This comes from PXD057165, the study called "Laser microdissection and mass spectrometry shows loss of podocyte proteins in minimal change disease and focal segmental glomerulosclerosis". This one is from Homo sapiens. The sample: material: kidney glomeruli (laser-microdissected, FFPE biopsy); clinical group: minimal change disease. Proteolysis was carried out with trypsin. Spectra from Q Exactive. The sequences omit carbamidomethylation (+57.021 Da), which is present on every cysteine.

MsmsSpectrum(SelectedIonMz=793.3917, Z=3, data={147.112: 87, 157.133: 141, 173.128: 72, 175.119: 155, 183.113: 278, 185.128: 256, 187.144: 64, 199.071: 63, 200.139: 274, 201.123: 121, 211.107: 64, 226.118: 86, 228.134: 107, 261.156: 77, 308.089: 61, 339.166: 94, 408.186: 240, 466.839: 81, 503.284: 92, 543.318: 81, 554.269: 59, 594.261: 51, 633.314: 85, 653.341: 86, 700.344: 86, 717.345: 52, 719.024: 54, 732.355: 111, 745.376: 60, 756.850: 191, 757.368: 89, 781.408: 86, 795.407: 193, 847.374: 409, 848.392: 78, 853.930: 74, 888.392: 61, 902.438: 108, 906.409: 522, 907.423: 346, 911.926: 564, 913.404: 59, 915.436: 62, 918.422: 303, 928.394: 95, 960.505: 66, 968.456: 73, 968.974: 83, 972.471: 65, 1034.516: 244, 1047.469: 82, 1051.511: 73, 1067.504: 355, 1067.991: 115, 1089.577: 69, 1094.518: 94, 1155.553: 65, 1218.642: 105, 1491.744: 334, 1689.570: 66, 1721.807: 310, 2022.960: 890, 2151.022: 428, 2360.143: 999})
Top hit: QVQSLTCEVDALKGTN[+0.9840]ESLER
Confidence: low
Could also be: n/a
Fragment assignments:
| m/z | ion |
|---|---|
| 157.13 | int(AL-CO) |
| 173.13 | int(SL-CO) |
| 175.12 | y1 |
| 183.11 | int(SL-H2O) |
| 185.13 | int(AL) |
| 200.14 | a2 |
| 201.12 | int(SL) |
| 211.11 | b2-NH3 |
| 228.13 | b2 |
| 339.17 | b3-NH3 |
| 633.31 | y5 |
| 888.39 | y8-H2O |
| 906.41 | y8 |
| 911.93 | y16 2+ |
| 968.46 | y17 2+ |
| 972.47 | b18-H2O 2+ |
| 1034.52 | y9 |
| 1067.50 | y19-NH3 2+ |
| 1218.64 | y11 |
| 1721.81 | y15 |
| 2022.96 | y18 |
| 2151.02 | y19 |